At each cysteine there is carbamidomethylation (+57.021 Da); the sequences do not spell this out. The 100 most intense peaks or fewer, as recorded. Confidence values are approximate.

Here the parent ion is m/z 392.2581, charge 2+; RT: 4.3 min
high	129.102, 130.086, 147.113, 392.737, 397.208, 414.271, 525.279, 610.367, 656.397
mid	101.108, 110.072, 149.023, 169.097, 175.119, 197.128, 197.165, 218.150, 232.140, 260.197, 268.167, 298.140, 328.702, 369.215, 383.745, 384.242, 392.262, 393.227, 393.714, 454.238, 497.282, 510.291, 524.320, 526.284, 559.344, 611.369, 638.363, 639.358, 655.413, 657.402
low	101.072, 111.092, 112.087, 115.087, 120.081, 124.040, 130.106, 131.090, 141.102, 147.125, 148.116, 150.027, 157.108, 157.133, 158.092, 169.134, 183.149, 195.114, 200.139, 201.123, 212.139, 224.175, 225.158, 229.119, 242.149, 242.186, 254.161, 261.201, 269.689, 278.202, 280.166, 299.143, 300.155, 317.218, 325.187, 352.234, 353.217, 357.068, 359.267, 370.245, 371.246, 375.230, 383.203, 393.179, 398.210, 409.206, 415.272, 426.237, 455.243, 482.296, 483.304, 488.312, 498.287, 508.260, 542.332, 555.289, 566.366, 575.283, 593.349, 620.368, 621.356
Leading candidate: KLQPVAK, confident
Modifications: none
Monoisotopic mass: 782.5014 Da
Matched intensity: 40%
Neutral mass: 782.502 Da
Fragment matches:
y1 147.113
y2 218.150
y3 317.218
y4 414.271
y5 542.332
y6 655.413
b2 242.186
b3 370.245
b5 566.366
y1-H2O 129.102
y1-NH3 130.086
y2-H2O 200.139
y2-NH3 201.123
b2-H2O 224.175
b2-NH3 225.158
b3-H2O 352.234
b3-NH3 353.217
a1 101.108
precursor-NH3++ 383.745
internal PVA 268.167
internal QPV 325.187
immonium Q 101.072
y1-H2O isotope 130.106
y1-NH3 isotope 131.090
y1 isotope 148.116
y4 isotope 415.272
Further peaks fit a co-eluting peptide: RPEAALK (2+), giving b2 254.161, y2 260.197, b3 383.203, b4 454.238, b5 525.279, b6 638.363

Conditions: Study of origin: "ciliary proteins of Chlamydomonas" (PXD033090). Origin (species): Chlamydomonas reinhardtii. Recorded for this sample: strain: 21gr (CC-1690, mt+); genotype: wild type; material: cilia. Proteolysis: trypsin. These are HCD spectra acquired on Q Exactive HF.